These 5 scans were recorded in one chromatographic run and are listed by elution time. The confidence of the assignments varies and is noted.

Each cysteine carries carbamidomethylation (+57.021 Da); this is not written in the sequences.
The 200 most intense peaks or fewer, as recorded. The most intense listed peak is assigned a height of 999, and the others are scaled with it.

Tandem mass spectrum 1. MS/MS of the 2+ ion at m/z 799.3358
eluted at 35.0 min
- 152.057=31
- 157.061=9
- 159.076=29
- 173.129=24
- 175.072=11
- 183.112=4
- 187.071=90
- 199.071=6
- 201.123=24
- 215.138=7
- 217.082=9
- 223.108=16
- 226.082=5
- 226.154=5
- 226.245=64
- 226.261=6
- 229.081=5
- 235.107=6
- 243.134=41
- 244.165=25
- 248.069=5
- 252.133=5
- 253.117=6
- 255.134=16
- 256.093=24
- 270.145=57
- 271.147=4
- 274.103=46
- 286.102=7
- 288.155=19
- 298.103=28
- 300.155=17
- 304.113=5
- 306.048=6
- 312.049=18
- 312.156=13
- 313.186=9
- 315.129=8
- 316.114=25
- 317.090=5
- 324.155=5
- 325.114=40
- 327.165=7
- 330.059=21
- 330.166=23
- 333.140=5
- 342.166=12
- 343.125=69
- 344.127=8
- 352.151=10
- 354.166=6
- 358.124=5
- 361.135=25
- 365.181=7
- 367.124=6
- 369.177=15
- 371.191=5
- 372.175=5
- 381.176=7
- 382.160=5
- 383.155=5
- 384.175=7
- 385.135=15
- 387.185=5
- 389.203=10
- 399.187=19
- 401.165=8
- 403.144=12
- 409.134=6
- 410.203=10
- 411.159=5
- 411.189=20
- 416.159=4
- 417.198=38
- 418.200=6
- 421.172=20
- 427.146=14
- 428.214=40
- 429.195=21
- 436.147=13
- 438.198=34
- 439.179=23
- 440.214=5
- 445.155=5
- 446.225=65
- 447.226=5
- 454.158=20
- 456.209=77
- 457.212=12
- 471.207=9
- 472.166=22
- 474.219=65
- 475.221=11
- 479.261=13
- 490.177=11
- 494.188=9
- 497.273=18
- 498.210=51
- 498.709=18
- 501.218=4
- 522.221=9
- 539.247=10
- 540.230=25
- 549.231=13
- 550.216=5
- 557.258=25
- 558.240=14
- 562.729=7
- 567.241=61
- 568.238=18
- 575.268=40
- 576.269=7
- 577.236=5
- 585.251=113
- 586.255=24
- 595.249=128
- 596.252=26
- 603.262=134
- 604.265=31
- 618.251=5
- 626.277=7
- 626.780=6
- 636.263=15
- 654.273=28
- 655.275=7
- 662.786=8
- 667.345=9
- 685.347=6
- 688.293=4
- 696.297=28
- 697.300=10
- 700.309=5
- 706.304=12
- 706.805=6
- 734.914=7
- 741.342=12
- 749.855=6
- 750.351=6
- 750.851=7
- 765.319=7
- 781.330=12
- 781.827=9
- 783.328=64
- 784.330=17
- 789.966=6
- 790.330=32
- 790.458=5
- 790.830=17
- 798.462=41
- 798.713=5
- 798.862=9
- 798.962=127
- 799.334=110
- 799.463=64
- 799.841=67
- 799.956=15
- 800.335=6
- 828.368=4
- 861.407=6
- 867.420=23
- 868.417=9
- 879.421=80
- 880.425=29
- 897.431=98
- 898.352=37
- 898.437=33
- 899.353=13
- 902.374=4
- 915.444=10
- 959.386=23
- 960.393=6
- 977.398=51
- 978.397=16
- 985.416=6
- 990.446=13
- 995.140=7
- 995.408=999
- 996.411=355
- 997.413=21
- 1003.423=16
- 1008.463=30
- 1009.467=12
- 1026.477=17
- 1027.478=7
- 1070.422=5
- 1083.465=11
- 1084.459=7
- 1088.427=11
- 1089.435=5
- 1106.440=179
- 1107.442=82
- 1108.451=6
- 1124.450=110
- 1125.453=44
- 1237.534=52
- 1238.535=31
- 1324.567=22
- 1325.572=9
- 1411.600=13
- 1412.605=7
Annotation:
- y2 +PK, 244.17
- y5 +PSS(ph), 595.25
- y6 +T, 696.30
- y7 +S, 783.33
- y8 +D, 898.35
- y9 +P, 995.41
- y9^2+, 498.21
- y10 +E, 1124.45
- y10^2+, 562.73
- y11 +L, 1237.53
- y12 +S, 1324.57
- y12^2+, 662.79
- y13 +S, 1411.60
- y13^2+, 706.30
- b2 +GE, 187.07
- b3 +S, 274.10
- b4 +S, 361.14
- b5 +L, 474.22
- b6 +E, 603.26
- b7 +P, 700.31
- b9 +DS, 902.37
- b10 +T, 1003.42
- y2-H2O, 226.15
- y3-H3PO4, 313.19
- y5-H3PO4, 497.27
- y5-H2O, 577.24
- y7-H3PO4, 685.35
- y7-H2O, 765.32
- y9-H3PO4, 897.43
- y9-H2O, 977.40
- y10-H3PO4, 1026.48
- y10-H2O, 1106.44
- y12-NH3^2+, 654.27
- b3-H2O, 256.09
- b4-H2O, 343.13
- b5-H2O, 456.21
- b6-H2O, 585.25
- b10-H2O, 985.42
- a2, 159.08
- a4, 333.14
- a5, 446.23
- a6, 575.27
- precursor-H3PO4^2+, 750.35
- precursor-H2O^2+, 790.33
- precursor^2+, 799.33
- internal SS-H2O, 157.06
- internal SL-CO, 173.13
- internal SS, 175.07
- internal SL-H2O, 183.11
- internal ES-H2O, 199.07
- internal SL, 201.12
- internal LE-CO, 215.14
- internal ES, 217.08
- internal LE, 243.13
- internal SSL-H2O, 270.15
- internal ESS-H2O, 286.10
- internal SSL, 288.16
- internal ESS, 304.11
- internal SLE-H2O, 312.16
- internal SLE, 330.17
- internal PDST, 401.17
- internal ESSL, 417.20
- internal SSL-H2O M+1, 271.15
- b4-H2O M+1, 344.13
- internal ESSL M+1, 418.20
- a5 M+1, 447.23
- b5-H2O M+1, 457.21
- b5 M+1, 475.22
- y9^2+ M+1, 498.71
- a6 M+1, 576.27
- b6-H2O M+1, 586.26
- y5 M+1, 596.25
- b6 M+1, 604.27
- y6 M+1, 697.30
- y13^2+ M+1, 706.81
- precursor-H3PO4^2+ M+1, 750.85
- y7 M+1, 784.33
- precursor-H2O^2+ M+1, 790.83
- precursor^2+ M+1, 799.84
- precursor^2+ M+2, 800.34
- y9-H3PO4 M+1, 898.44
- y8 M+1, 899.35
- y9-H2O M+1, 978.40
- y9 M+1, 996.41
- y9 M+2, 997.41
- y10-H3PO4 M+1, 1027.48
- y10-H2O M+1, 1107.44
- y10-H2O M+2, 1108.45
- y10 M+1, 1125.45
- y11 M+1, 1238.54
- y12 M+1, 1325.57
- y13 M+1, 1412.61
Peptide: GESSLEPDSTPSS(ph)PK (prob. 0.98)

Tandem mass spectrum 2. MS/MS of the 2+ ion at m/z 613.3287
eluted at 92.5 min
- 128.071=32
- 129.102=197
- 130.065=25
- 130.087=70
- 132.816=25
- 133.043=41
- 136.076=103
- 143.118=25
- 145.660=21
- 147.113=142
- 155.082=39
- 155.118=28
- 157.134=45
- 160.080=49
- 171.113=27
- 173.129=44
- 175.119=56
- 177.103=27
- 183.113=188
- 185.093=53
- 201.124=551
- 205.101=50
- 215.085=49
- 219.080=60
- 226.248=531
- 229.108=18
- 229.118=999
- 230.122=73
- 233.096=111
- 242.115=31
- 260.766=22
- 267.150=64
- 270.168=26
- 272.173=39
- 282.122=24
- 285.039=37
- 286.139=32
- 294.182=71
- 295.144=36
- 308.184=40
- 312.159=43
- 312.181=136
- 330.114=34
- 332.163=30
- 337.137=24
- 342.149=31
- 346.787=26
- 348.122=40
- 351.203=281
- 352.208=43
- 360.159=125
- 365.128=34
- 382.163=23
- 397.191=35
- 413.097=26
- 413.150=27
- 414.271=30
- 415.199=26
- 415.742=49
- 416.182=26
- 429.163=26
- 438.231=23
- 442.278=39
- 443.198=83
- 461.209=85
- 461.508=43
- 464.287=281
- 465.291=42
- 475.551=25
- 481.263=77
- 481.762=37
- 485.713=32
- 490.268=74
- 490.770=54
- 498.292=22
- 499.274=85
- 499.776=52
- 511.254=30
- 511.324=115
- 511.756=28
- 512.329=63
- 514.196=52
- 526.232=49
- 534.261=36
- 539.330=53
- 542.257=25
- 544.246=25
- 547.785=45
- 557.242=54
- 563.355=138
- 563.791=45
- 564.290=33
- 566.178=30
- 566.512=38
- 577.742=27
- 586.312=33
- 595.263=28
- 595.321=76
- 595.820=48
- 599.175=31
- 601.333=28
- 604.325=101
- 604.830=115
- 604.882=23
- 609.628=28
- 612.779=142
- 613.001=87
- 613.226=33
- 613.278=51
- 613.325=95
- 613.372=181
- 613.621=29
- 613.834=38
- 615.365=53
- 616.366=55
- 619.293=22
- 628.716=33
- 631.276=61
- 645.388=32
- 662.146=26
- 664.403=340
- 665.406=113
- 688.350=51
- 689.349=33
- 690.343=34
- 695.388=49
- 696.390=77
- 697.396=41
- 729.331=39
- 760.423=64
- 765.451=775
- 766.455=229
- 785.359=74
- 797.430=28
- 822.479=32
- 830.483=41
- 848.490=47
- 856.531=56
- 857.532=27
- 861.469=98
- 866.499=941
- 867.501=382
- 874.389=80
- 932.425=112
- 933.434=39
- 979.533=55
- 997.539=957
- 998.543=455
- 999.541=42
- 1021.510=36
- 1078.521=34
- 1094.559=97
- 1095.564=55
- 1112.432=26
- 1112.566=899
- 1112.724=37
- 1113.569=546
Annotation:
- y1 +K, 147.11
- y2 +F, 294.18
- y3 +G, 351.20
- y4 +L, 464.29
- y5 +V, 563.36
- y6 +T, 664.40
- y7 +T, 765.45
- y8 +T, 866.50
- y9 +M, 997.54
- y9^2+, 499.27
- y10 +D, 1112.57
- b2 +ID, 229.12
- b3 +M, 360.16
- b4 +T, 461.21
- y1-H2O, 129.10
- y1-NH3, 130.09
- y8-H2O, 848.49
- y9-H2O, 979.53
- y9-H2O^2+, 490.27
- y10-H2O, 1094.56
- y10-H2O^2+, 547.79
- b3-H2O, 342.15
- b4-H2O, 443.20
- b5-H2O, 544.25
- a2, 201.12
- a3, 332.16
- precursor-H2O^2+, 604.33
- precursor^2+, 613.33
- internal LG-CO, 143.12
- internal LG, 171.11
- internal MT-CO, 205.10
- internal MT-H2O, 215.09
- internal MT, 233.10
- internal DMT-H2O, 330.11
- internal DMT, 348.12
- b2 M+1, 230.12
- y3 M+1, 352.21
- y4 M+1, 465.29
- y9-H2O^2+ M+1, 490.77
- y9^2+ M+1, 499.78
- precursor-H2O^2+ M+1, 604.83
- y6 M+1, 665.41
- y7 M+1, 766.46
- y8 M+1, 867.50
- y9 M+1, 998.54
- y9 M+2, 999.54
- y10-H2O M+1, 1095.56
- y10 M+1, 1113.57
Peptide: IDMTTTVLGFK (prob. 0.99)

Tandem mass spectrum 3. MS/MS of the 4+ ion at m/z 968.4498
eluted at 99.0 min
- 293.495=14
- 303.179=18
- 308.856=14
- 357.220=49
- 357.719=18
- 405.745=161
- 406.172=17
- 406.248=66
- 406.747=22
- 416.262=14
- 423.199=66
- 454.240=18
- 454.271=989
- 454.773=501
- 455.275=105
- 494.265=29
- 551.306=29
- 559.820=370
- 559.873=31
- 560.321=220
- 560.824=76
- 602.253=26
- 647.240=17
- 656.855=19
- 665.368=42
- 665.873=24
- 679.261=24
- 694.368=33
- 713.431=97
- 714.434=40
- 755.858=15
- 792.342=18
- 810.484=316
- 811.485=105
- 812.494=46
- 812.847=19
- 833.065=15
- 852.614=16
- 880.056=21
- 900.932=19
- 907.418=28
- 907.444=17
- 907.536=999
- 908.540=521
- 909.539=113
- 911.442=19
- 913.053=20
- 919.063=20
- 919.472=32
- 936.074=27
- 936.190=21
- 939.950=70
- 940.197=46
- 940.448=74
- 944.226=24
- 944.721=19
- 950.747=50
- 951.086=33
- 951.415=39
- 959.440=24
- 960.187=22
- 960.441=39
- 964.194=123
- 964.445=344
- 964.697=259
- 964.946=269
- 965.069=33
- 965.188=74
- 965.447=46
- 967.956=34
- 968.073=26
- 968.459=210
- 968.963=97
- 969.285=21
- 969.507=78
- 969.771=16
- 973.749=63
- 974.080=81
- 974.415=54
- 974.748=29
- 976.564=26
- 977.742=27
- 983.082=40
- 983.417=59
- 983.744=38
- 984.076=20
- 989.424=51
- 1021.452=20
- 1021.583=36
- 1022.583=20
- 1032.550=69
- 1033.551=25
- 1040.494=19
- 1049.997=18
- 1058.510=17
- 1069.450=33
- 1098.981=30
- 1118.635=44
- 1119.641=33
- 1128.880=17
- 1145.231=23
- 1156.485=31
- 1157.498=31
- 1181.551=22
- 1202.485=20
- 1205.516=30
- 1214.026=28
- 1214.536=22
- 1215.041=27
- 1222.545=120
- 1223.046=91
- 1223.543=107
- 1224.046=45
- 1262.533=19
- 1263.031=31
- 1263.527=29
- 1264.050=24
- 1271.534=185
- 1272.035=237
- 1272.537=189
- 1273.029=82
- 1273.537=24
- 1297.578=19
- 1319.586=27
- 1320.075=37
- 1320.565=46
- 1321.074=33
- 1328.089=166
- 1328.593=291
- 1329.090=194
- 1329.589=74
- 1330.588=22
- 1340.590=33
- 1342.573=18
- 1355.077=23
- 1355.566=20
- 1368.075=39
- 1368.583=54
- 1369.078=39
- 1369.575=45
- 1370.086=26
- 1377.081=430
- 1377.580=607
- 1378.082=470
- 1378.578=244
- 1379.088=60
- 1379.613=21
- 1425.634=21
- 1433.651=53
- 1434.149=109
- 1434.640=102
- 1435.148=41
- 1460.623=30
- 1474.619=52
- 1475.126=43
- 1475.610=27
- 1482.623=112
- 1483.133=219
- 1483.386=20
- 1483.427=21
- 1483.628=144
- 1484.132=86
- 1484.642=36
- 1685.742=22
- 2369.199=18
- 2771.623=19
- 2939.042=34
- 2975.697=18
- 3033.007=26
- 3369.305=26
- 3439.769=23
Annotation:
- y2 +QR, 303.18
- y3 +L, 416.26
- y6 +PSL, 713.43
- y6^2+, 357.22
- y7 +P, 810.48
- y7^2+, 405.75
- y8 +P, 907.54
- y8^2+, 454.27
- y9 +N, 1021.58
- y10 +P, 1118.64
- y10^2+, 559.82
- y12^2+ +PN, 665.37
- b5, 679.26
- b6 +L, 792.34
- b8 +YN, 1069.45
- b9 +S, 1156.49
- b21^2+, 1214.03
- b22^2+ +D, 1271.53
- b24^2+ +PN, 1377.08
- b25^3+ +P, 950.75
- b26^2+ +N, 1482.62
- y10-NH3^2+, 551.31
- y12-NH3^2+, 656.86
- y17-NH3^2+, 911.44
- b6-H3PO4, 694.37
- b9-H3PO4, 1058.51
- b21-NH3^2+, 1205.52
- b22-H3PO4^2+, 1222.55
- b22-H2O^2+, 1262.53
- b24-H3PO4^2+, 1328.09
- b24-H2O^2+, 1368.08
- b26-H3PO4^2+, 1433.65
- precursor-NH3^4+, 964.19
- internal PNPN, 423.20
- y6^2+ M+1, 357.72
- y7^2+ M+1, 406.25
- y7^2+ M+2, 406.75
- y8^2+ M+1, 454.77
- y8^2+ M+2, 455.28
- y10^2+ M+1, 560.32
- y10^2+ M+2, 560.82
- y12^2+ M+1, 665.87
- y6 M+1, 714.43
- y7 M+1, 811.49
- y7 M+2, 812.49
- y8 M+1, 908.54
- y8 M+2, 909.54
- b25^3+ M+1, 951.09
- b25^3+ M+2, 951.42
- precursor-NH3^4+ M+1, 964.45
- precursor-NH3^4+ M+2, 964.70
- precursor-NH3^4+ M+3, 964.95
- y9 M+1, 1022.58
- y10 M+1, 1119.64
- b9 M+1, 1157.50
- b21^2+ M+1, 1214.54
- b21^2+ M+2, 1215.04
- b22-H3PO4^2+ M+1, 1223.05
- b22-H3PO4^2+ M+2, 1223.54
- b22-H3PO4^2+ M+3, 1224.05
- b22-H2O^2+ M+1, 1263.03
- b22-H2O^2+ M+2, 1263.53
- b22^2+ M+1, 1272.04
- b22^2+ M+2, 1272.54
- b22^2+ M+3, 1273.03
- b24-H3PO4^2+ M+1, 1328.59
- b24-H3PO4^2+ M+2, 1329.09
- b24-H3PO4^2+ M+3, 1329.59
- b24-H2O^2+ M+1, 1368.58
- b24-H2O^2+ M+2, 1369.08
- b24-H2O^2+ M+3, 1369.58
- b24^2+ M+1, 1377.58
- b24^2+ M+2, 1378.08
- b24^2+ M+3, 1378.58
- b26-H3PO4^2+ M+1, 1434.15
- b26-H3PO4^2+ M+2, 1434.64
- b26-H3PO4^2+ M+3, 1435.15
- b26^2+ M+1, 1483.13
- b26^2+ M+2, 1483.63
- b26^2+ M+3, 1484.13
Peptide: S(ph)INFHLYNSPSPESEIHYSGSDPNPNPPPSLLQR (prob. 0.90)

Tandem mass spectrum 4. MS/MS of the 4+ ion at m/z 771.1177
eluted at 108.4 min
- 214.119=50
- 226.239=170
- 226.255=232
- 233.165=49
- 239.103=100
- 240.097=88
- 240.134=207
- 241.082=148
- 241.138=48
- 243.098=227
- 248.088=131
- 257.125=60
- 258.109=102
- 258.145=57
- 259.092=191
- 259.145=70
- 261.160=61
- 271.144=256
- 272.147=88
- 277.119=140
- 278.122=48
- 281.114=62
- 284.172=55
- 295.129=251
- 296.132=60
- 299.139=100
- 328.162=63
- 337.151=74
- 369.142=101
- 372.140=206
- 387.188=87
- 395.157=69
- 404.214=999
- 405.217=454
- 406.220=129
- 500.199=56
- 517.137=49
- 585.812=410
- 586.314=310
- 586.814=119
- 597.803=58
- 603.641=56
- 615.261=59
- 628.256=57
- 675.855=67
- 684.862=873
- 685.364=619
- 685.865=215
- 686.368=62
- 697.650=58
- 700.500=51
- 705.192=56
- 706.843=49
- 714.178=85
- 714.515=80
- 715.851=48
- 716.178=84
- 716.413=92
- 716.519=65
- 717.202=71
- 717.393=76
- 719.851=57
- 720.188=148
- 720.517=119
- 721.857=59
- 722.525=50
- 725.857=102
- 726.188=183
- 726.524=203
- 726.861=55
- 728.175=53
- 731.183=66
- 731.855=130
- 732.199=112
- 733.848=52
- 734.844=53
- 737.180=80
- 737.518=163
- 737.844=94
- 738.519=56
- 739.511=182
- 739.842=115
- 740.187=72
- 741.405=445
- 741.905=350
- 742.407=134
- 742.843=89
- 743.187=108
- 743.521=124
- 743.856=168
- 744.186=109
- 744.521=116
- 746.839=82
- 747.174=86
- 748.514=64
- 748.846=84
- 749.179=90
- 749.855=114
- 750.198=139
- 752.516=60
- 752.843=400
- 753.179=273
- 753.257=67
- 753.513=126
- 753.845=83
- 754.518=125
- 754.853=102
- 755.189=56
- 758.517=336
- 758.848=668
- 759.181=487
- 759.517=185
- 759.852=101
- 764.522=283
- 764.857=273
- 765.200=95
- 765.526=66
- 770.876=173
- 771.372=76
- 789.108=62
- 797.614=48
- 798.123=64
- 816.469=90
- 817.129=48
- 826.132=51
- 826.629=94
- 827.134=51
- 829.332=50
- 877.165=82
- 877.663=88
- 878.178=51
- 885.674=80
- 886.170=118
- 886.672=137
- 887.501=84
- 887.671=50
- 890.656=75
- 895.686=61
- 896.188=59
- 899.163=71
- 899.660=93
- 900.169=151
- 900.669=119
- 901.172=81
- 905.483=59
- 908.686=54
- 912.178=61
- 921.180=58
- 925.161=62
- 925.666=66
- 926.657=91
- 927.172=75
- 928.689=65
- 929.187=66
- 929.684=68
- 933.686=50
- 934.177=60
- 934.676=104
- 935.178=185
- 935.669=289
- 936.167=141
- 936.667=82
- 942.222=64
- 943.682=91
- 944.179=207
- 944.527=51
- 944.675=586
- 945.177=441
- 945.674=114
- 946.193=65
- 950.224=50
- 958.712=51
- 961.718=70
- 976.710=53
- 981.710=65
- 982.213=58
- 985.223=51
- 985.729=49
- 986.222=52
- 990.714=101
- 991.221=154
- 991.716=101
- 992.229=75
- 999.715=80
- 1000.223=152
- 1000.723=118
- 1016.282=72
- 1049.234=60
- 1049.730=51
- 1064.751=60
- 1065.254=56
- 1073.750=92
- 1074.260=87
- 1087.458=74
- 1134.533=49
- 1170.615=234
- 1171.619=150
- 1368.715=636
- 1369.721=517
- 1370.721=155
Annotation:
- y2 +HK, 284.17
- y6, 716.41
- y8 +EV, 944.53
- y10 +PE, 1170.62
- y10^2+, 585.81
- y12 +PT, 1368.72
- y12^2+, 684.86
- y13^2+ +I, 741.41
- b2 +(ac)-AE, 243.10
- b3 +E, 372.14
- b4 +Q, 500.20
- b5 +Q, 628.26
- b7 +NS, 829.33
- y12-H2O^2+, 675.86
- internal GGNV, 328.16
- y10^2+ M+1, 586.31
- y10^2+ M+2, 586.81
- y12^2+ M+1, 685.36
- y12^2+ M+2, 685.87
- y12^2+ M+3, 686.37
- y13^2+ M+1, 741.91
- y13^2+ M+2, 742.41
- y10 M+1, 1171.62
- y12 M+1, 1369.72
- y12 M+2, 1370.72
Peptide: (ac)-AEEQQNSDQSNGGNVIPTPEEVATFLHK (prob. 0.60)

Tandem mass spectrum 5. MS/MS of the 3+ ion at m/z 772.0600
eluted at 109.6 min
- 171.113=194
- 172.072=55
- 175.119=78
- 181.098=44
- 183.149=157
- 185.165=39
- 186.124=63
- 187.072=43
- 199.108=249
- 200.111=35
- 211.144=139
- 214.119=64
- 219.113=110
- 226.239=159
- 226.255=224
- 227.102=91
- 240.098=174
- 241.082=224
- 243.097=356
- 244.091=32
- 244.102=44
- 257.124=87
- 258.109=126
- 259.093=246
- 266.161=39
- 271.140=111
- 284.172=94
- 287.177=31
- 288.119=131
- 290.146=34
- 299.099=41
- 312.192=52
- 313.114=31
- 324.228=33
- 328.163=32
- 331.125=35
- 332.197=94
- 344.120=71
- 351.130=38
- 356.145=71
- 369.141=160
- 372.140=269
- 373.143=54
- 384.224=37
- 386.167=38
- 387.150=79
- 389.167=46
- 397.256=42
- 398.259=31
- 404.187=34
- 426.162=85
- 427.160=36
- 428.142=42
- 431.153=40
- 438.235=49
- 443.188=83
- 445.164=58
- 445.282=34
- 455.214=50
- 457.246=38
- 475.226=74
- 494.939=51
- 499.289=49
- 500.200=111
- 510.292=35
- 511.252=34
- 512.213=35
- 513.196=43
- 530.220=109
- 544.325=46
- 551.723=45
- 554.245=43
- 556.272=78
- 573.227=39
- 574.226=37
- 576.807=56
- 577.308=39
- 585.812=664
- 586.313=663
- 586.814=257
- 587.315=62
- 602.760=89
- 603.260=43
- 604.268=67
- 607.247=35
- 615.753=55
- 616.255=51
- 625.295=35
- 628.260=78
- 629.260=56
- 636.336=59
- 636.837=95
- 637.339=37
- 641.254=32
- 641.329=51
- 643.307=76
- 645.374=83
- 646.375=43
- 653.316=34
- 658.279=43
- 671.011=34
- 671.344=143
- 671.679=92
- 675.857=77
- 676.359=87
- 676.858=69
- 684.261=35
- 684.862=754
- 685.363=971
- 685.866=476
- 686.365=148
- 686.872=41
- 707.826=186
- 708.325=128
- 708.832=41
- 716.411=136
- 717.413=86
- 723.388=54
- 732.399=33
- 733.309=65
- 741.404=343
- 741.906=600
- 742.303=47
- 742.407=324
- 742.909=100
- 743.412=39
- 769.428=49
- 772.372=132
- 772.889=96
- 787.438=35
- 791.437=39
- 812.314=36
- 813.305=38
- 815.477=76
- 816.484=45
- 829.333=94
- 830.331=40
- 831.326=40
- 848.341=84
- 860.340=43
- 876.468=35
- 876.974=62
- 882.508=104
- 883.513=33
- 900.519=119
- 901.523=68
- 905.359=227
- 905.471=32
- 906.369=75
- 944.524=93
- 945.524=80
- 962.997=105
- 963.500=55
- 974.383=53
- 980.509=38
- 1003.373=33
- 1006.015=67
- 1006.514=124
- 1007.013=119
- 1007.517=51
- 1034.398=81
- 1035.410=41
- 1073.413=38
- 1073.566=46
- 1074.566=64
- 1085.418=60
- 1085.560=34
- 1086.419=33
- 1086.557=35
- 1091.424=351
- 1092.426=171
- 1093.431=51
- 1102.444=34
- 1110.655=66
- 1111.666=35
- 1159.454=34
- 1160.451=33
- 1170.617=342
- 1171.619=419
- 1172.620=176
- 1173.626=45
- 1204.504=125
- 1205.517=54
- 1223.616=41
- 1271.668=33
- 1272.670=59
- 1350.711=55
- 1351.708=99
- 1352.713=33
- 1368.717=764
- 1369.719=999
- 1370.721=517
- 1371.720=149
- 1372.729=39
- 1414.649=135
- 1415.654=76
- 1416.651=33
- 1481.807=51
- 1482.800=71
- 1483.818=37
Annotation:
- y1 +R, 175.12
- y2 +D, 290.15
- y3 +N, 404.19
- y4 +A, 475.23
- y5 +E, 604.27
- y6 +E, 733.31
- y7 +D, 848.34
- y8 +G, 905.36
- y9 +E, 1034.40
- y10 +G, 1091.42
- y11 +I, 1204.50
- y11^2+, 602.76
- y13 +PI, 1414.65
- y13^2+, 707.83
- b2 +FA, 219.11
- b3 +I, 332.20
- b4 +L, 445.28
- b8, 787.44
- b9 +I, 900.52
- b11 +PI, 1110.66
- y10-H2O, 1073.41
- b8-H2O, 769.43
- b9-H2O, 882.51
- y11^2+ M+1, 603.26
- y13^2+ M+1, 708.33
- y13^2+ M+2, 708.83
- b9-H2O M+1, 883.51
- b9 M+1, 901.52
- y8 M+1, 906.37
- y9 M+1, 1035.41
- y10 M+1, 1092.43
- y10 M+2, 1093.43
- b11 M+1, 1111.67
- y11 M+1, 1205.52
- y13 M+1, 1415.65
- y13 M+2, 1416.65
Peptide: FAILSGPTIPIIGEGDEEANDR (prob. 0.90)

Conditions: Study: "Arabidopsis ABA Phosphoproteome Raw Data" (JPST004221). The analysed material came from Arabidopsis thaliana. The sample: strain: Col-0; genotype: wild type; material: shoot; treatment: abscisic acid (ABA); dose: 50 µM; time: 90 min; extract: phosphopeptide enrichment (HAMMOC). The proteins were cleaved with trypsin. Setup: Q Exactive, HCD.